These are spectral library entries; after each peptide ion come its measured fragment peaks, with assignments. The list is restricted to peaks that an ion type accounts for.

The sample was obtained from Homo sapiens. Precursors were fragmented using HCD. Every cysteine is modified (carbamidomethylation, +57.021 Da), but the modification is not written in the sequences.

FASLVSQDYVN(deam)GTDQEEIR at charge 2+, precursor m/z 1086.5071
Mz 175.119 Int 168 [y1]
Mz 201.123 Int 101 [internal SL]
Mz 219.112 Int 131 [b2]
Mz 288.133 Int 268 [b3-H2O]
Mz 288.201 Int 123 [y2]
Mz 300.192 Int 70 [internal SLV]
Mz 306.144 Int 272 [b3]
Mz 331.123 Int 77 [internal SQD]
Mz 391.231 Int 125 [a4]
Mz 401.216 Int 299 [b4-H2O]
Mz 417.246 Int 89 [y3]
Mz 419.227 Int 164 [b4]
Mz 490.301 Int 142 [a5]
Mz 500.286 Int 105 [b5-H2O]
Mz 518.298 Int 139 [b5]
Mz 674.344 Int 310 [y5]
Mz 947.439 Int 664 [y8]
Mz 1011.472 Int 76 [b9]
Mz 1045.441 Int 85 [y9-NH3]
Mz 1062.467 Int 999 [y9]
Mz 1161.538 Int 410 [y10]
Mz 1324.598 Int 311 [y11]
Mz 1439.627 Int 330 [y12]
Mz 1550.649 Int 96 [y13-NH3]
Mz 1567.685 Int 140 [y13]
Mz 1636.698 Int 78 [y14-H2O]
Mz 1654.715 Int 668 [y14]
Mz 1753.770 Int 129 [y15]
Match confidence: 99%

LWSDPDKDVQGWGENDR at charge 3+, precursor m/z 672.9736
Mz 159.091 Int 437 [imm W]
Mz 175.119 Int 453 [y1]
Mz 272.175 Int 648 [a2]
Mz 300.170 Int 452 [b2]
Mz 341.181 Int 190 [internal PDK]
Mz 456.209 Int 206 [internal DPDK]
Mz 590.252 Int 830 [y5]
Mz 652.303 Int 206 [y11²⁺]
Mz 683.331 Int 190 [internal PDKDVQ]
Mz 749.834 Int 178 [y13-NH3²⁺]
Mz 758.342 Int 999 [y13²⁺]
Mz 776.329 Int 243 [y6]
Mz 833.351 Int 980 [y7]
Mz 859.372 Int 514 [y15²⁺]
Mz 961.408 Int 306 [y8]
Mz 1060.478 Int 255 [y9]
Mz 1175.502 Int 250 [y10]
Match confidence: 99%

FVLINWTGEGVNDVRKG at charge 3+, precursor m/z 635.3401
Mz 120.081 Int 777 [imm F]
Mz 159.092 Int 86 [imm W]
Mz 185.165 Int 32 [internal VL-CO]
Mz 199.181 Int 232 [internal LI-CO]
Mz 213.160 Int 31 [internal VL]
Mz 219.149 Int 999 [a2]
Mz 227.176 Int 99 [internal LI]
Mz 228.134 Int 77 [internal IN]
Mz 247.144 Int 632 [b2]
Mz 273.135 Int 149 [internal NW-CO]
Mz 288.134 Int 20 [internal WT]
Mz 301.130 Int 124 [internal NW]
Mz 341.219 Int 119 [internal LIN]
Mz 360.228 Int 214 [b3]
Mz 402.178 Int 36 [internal NWT]
Mz 414.214 Int 26 [internal INW]
Mz 459.304 Int 55 [y4]
Mz 574.332 Int 30 [y5]
Mz 688.375 Int 111 [y6]
Mz 716.354 Int 34 [y13²⁺]
Mz 772.897 Int 24 [y14²⁺]
Mz 787.445 Int 45 [y7]
Mz 829.436 Int 23 [y15²⁺]
Mz 844.466 Int 157 [y8]
Mz 973.506 Int 47 [y9]
Mz 1030.530 Int 249 [y10]
Mz 1131.576 Int 256 [y11]
Mz 1317.656 Int 43 [y12]
Mz 1431.701 Int 25 [y13]
Match confidence: 98%